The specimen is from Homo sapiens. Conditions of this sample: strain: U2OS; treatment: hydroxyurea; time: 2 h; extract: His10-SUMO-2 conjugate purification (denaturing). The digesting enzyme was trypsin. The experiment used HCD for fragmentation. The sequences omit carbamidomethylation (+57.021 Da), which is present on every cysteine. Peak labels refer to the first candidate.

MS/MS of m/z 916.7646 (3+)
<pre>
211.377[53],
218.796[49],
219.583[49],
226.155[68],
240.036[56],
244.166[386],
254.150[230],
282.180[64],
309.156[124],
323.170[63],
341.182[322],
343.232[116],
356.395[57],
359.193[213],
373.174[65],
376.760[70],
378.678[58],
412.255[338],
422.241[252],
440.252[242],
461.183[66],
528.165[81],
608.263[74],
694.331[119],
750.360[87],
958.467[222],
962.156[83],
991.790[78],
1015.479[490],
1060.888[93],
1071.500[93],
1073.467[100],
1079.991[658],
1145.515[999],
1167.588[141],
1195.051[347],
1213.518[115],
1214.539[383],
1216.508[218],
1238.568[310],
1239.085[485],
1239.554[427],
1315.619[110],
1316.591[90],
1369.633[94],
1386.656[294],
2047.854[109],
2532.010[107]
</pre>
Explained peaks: 244.166 -> y2; 412.255 -> y4; 1315.619 -> y12; 1386.656 -> y13; 1015.479 -> y19++; 1079.991 -> y20++; 1145.515 -> y21++; 1195.051 -> y22++; 1238.568 -> y23++; 359.193 -> b4; 226.155 -> y2-H2O; 1369.633 -> y13-NH3; 254.150 -> b3-H2O; 341.182 -> b4-H2O; 440.252 -> b5-H2O
Likeliest peptide: GTLSVMEDSAQEIATCNSRNGNPAPK picked at isotope +1 - 0.90
PTMs: only the fixed ones; Chemical formula: C110H183N35O43S2; Calculated mass: 2746.2650 Da; Matched intensity: 55%; From protein: Basal cell adhesion molecule (BCAM, P50895)